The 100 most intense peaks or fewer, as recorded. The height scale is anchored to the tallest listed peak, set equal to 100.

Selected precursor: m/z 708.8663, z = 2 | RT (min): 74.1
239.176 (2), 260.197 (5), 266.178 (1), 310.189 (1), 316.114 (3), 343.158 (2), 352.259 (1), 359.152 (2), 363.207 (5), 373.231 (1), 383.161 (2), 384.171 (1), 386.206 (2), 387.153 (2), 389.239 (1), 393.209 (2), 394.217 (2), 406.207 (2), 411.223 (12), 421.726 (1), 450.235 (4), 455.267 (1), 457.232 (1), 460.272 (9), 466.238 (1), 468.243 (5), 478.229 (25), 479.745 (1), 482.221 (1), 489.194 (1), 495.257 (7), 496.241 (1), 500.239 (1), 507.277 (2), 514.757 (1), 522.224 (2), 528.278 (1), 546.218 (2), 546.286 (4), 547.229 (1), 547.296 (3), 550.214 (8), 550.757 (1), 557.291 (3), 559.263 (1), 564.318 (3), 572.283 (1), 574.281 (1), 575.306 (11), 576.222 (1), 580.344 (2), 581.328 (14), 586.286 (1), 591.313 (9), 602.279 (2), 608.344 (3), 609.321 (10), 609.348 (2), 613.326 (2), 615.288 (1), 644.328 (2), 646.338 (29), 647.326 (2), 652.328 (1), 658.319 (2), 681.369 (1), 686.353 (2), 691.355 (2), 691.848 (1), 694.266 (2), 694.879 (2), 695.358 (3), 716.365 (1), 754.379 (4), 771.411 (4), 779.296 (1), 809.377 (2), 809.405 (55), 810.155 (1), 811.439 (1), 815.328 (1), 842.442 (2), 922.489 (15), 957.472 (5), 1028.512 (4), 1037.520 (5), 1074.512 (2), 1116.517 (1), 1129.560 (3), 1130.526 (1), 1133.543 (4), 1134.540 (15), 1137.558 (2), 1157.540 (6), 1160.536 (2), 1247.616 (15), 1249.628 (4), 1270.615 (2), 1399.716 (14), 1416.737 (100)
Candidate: no peptide assigned

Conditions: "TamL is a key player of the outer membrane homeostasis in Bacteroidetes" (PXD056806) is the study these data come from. Species: Flavobacterium johnsoniae. Conditions of this sample: medium: CYE medium. The digesting enzyme was trypsin. Note that the instrument was timsTOF Pro.